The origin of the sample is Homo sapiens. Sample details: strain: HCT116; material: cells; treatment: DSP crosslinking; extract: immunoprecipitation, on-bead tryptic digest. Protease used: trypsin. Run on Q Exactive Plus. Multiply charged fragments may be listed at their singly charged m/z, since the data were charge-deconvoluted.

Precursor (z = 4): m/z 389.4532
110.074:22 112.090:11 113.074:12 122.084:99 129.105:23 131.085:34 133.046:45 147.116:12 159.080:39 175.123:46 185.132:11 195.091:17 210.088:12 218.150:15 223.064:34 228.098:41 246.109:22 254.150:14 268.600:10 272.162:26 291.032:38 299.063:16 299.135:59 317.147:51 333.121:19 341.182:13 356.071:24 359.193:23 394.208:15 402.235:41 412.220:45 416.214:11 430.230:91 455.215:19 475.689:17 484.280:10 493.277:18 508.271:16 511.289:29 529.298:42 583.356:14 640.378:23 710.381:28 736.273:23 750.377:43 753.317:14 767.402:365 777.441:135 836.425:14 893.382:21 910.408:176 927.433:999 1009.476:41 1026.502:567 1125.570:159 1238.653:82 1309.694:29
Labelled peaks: 710.381 y6; 767.402 y7 +G; 927.433 y8 +C(+57.02); 1026.502 y9 +V; 1125.570 y10 +V; 1238.653 y11 +L; 1309.694 y12 +A; 246.109 b3 +ASS; 317.147 b4 +A; 430.230 b5 +L; 529.298 b6 +V; 508.271 y4-NH3; 750.377 y7-NH3; 910.408 y8-NH3; 1009.476 y9-NH3; 228.098 b3-H2O; 299.135 b4-H2O; 412.220 b5-H2O; 511.289 b6-H2O; 402.235 a5; 254.150 internal SAL-H2O; 272.162 internal SAL; 359.193 internal SSAL
Proposed peptides:
* ASSALVVC(+57.02)GGQGHRR (almost certain)
Modified residues: carbamidomethylation on C8; Calculated mass: 1553.7845 Da; Intensity explained: 77%; Cleavages seen: 7 of 14; Protein's organism: Homo sapiens; Neutral mass: 1553.784 Da